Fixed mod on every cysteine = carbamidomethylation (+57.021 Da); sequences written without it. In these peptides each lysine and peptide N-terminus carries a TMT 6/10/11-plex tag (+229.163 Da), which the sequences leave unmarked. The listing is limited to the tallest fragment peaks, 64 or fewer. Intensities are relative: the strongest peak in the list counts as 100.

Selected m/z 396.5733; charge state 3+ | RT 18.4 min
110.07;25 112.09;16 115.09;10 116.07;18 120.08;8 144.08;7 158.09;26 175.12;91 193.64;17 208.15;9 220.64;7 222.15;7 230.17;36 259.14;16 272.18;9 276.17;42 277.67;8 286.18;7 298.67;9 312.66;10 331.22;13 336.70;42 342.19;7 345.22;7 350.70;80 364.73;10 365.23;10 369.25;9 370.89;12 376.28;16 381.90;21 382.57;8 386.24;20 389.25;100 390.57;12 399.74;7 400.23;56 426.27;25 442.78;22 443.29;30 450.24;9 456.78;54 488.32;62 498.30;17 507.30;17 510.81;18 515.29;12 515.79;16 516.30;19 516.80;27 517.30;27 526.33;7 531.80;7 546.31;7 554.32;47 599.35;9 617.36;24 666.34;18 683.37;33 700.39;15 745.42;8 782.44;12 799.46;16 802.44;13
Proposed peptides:
1. RGQEVLTR | 99%
Modified residues: only the fixed ones; Calculated monoisotopic mass: 1186.6985 Da; Mass error: -0.4 ppm; Bond coverage: 7 of 7; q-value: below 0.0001; From protein: Acyl-CoA dehydrogenase family member 11 (Acad11, Q80XL6); Protein's organism: Mus musculus; Precursor neutral mass: 1186.698 Da; Order not shown by the fragments: none
Peak labels: [(112.09, "Imm-R-NH3"), (158.09, "y1-NH3"), (175.12, "y1"), (193.64, "b1++"), (222.15, "b2++"), (230.17, "intact tag"), (259.14, "y2-NH3"), (276.17, "y2"), (277.67, "b3-NH3++"), (286.18, "b3++"), (342.19, "b4-NH3++"), (350.70, "b4++"), (389.25, "y3"), (390.57, "p-H2O+++"), (400.23, "b5++"), (426.27, "b2-NH3"), (443.29, "b2"), (456.78, "b6++"), (488.32, "y4"), (498.30, "b7-H2O++"), (507.30, "b7++"), (554.32, "b3-NH3"), (599.35, "y5-H2O"), (617.36, "y5"), (683.37, "b4-NH3"), (700.39, "b4"), (745.42, "y6"), (782.44, "b5-NH3"), (799.46, "b5"), (802.44, "y7")]

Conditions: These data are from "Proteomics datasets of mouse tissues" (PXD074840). Origin (species): Mus musculus. Recorded for this sample: strain: C57BL/6N; sex: male and female mixed in TMT set. The protease used was trypsin. MS/MS on Orbitrap Exploris 240, fragmentation by HCD.